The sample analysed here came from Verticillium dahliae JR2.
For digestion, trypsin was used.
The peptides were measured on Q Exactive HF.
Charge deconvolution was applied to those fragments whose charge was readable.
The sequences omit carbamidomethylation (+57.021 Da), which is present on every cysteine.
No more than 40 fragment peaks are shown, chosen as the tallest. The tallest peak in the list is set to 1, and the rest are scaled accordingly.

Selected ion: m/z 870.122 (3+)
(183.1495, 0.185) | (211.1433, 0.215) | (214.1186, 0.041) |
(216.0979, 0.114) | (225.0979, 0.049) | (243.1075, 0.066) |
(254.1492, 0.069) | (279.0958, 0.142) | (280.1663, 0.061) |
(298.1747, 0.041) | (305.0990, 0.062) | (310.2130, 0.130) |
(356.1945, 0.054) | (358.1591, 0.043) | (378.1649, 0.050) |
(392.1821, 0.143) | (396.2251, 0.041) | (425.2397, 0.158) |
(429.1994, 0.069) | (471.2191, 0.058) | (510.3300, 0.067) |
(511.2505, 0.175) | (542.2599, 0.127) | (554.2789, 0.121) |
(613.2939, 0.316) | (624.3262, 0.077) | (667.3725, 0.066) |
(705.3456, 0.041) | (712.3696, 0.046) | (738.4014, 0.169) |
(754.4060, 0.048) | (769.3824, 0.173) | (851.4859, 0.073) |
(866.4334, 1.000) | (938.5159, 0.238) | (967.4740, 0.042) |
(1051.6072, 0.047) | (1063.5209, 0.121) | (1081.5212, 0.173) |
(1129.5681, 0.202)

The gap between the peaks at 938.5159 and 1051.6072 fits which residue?
They sit 113.0913 apart, and that matches leucine or isoleucine (L/I) (residue mass 113.0841).

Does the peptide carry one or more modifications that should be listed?
No.

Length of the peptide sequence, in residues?
Length: 25 residues.

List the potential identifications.
LSPLVDELALYDVVNTPGVAADLSH (99%)

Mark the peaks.
183.1495	int PL-CO
211.1433	int PL
214.1186	int VN
216.0979	int NT
225.0979	y2-H2O
243.1075	y2
254.1492	int PGV
279.0958	int YD
280.1663	b3-H2O
298.1747	b3
310.2130	int PLV
356.1945	y3
358.1591	int DEL
378.1649	int YDV
392.1821	int LYD
396.2251	int PGVAA
425.2397	int PLVD
429.1994	int DELA
471.2191	y4
510.3300	b5
511.2505	int PGVAAD
542.2599	y5
554.2789	int PLVDE
613.2939	y6
712.3696	y7
754.4060	b7
769.3824	y8
866.4334	y9
938.5159	b9
967.4740	y10
1051.6072	b10
1063.5209	y11-H2O
1081.5212	y11

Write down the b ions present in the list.
b3, b5, b7, b9 and b10.

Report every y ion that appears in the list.
y2, y3, y4, y5, y6, y7, y8, y9, y10 and y11.

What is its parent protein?
Malate dehydrogenase (VDGE_06317, A0A444RRG8), residues 81 to 105 (other genes whose proteins hold it: 1).